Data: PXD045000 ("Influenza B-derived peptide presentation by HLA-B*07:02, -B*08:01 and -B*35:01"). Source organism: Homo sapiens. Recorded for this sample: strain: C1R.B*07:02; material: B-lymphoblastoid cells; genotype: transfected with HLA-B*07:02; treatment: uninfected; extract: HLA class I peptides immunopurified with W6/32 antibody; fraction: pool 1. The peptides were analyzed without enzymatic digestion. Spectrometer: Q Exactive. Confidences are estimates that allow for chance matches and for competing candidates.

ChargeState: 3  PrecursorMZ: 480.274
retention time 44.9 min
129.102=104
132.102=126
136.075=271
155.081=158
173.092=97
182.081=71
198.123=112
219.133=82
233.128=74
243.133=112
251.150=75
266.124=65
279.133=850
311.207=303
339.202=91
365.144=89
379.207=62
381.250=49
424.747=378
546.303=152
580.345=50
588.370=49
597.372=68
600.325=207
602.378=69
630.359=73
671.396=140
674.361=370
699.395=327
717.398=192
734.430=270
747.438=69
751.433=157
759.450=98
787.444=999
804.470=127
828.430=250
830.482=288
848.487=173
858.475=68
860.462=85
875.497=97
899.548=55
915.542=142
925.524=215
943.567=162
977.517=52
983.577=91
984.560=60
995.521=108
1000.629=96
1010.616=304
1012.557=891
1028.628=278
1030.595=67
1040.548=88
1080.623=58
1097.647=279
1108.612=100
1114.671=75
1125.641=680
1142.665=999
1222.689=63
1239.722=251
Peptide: EALIHQLKINPY (99%)
PTMs: none | Chemical formula: C67H107N17O18 | Calculated monoisotopic mass: 1437.7980 Da | Cleavages seen: 6 of 11 | Organism: Homo sapiens | Neutral mass: 1437.800 Da
Peak labels: 787.44 b7-H2O, 1142.67 b10-H2O, 1012.56 y8, 279.13 y2, 1125.64 y9, 674.36 b6-H2O, 1028.63 b9-H2O, 136.08 Y immonium, 1239.72 b11-H2O, 546.30 b5-H2O, 915.54 b8-H2O, 995.52 y8-NH3, 1108.61 y9-NH3, 875.50 y7, 173.09 a2, 251.15 int IH, 182.08 y1, 747.44 y6, 858.48 y7-NH3, 266.12 int HQ, 379.21 int IHQ